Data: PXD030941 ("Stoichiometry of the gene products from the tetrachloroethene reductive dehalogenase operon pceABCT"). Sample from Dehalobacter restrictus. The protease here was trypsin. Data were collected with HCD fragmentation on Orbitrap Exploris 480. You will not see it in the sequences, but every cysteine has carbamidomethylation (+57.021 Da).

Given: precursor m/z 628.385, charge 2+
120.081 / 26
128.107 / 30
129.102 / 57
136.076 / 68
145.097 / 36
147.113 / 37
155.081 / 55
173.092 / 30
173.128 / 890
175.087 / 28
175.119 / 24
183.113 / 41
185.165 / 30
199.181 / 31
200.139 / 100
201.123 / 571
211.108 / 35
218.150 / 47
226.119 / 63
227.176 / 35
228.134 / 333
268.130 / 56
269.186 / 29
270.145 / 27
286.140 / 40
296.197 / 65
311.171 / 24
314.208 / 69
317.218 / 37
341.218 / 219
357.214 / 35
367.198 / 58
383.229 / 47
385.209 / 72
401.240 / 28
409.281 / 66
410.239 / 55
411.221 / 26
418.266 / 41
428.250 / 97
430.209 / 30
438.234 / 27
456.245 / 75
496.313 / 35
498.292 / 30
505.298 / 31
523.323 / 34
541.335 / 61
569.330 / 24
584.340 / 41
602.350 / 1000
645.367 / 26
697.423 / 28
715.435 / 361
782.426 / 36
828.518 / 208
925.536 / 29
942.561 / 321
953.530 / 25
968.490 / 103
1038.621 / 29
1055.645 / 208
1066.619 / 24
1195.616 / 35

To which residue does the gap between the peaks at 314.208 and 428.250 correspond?
The gap equals 114.042 and corresponds to asparagine (N), which has a residue mass of 114.043.

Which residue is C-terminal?
K, lysine.

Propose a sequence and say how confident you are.
TVINLLPSTVAK
Assignment confidence: 0.99

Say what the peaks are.
  129.102 y1-H2O
  147.113 y1
  173.128 a2
  183.113 b2-H2O
  199.181 internal LL-CO
  200.139 y2-H2O
  201.123 b2
  218.150 y2
  227.176 internal LL
  228.134 internal IN
  268.130 internal PST-H2O
  286.140 internal PST
  296.197 b3-H2O
  314.208 b3
  317.218 y3
  341.218 internal INL
  385.209 internal PSTV
  401.240 y4-NH3
  410.239 b4-H2O
  411.221 b4-NH3
  418.266 y4
  428.250 b4
  456.245 internal PSTVA
  505.298 y5
  523.323 b5-H2O
  541.335 b5
  584.340 y6-H2O
  602.350 y6
  697.423 y7-H2O
  715.435 y7
  828.518 y8
  925.536 y9-NH3
  942.561 y9
  1038.621 b10
  1055.645 y10

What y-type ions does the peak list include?
y1, y2, y3, y4, y5, y6, y7, y8, y9 and y10.

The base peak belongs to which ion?
m/z 602.350, ion y6, the last 6 residues (PSTVAK), charge 1+.